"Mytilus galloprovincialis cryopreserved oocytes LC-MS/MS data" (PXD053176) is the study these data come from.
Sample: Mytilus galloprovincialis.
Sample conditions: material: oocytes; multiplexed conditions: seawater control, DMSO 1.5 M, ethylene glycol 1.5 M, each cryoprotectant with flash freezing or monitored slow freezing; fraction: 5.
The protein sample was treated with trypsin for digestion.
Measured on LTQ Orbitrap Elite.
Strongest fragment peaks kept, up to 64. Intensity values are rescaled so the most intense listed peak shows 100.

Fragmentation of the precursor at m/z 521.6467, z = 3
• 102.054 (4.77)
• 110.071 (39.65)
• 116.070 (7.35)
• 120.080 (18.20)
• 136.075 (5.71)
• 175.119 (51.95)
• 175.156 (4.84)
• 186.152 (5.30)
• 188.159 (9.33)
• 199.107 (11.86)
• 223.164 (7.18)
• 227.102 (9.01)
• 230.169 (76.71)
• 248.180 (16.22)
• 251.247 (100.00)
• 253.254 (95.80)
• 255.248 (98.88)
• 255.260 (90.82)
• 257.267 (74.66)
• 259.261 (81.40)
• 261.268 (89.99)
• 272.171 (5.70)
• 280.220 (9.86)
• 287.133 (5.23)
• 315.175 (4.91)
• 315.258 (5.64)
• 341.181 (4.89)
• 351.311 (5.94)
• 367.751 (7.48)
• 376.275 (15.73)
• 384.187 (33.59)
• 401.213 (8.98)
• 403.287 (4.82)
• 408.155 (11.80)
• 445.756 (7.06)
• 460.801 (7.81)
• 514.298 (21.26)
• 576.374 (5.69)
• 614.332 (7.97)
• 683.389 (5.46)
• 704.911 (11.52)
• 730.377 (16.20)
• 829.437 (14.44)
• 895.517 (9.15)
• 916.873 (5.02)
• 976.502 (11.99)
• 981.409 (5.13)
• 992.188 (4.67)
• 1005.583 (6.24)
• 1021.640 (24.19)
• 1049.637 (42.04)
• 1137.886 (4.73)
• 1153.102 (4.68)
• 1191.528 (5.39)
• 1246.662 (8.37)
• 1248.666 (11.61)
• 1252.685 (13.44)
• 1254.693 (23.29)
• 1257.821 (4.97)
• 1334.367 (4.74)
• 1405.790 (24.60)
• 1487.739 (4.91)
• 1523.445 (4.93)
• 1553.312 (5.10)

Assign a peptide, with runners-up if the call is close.
[TMT6plex]-K[TMT6plex]FVSELPER
Posterior probability: 0.99

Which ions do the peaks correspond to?
whole tag at 230.169, y1 at 175.119, b5 at 1049.637, y3-NH3 at 384.187, a5 at 1021.640, y4 at 514.298, imm F at 120.080, y6 at 730.377, y7 at 829.437, y8 at 976.502, y3 at 401.213, b4++ at 460.801, b2++ at 367.751, y2-NH3 at 287.133, imm E at 102.054

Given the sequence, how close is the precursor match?
Compared with the calculated m/z (521.6484), the error amounts to -3.3 ppm.

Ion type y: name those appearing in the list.
y1, y3, y4, y6, y7 and y8.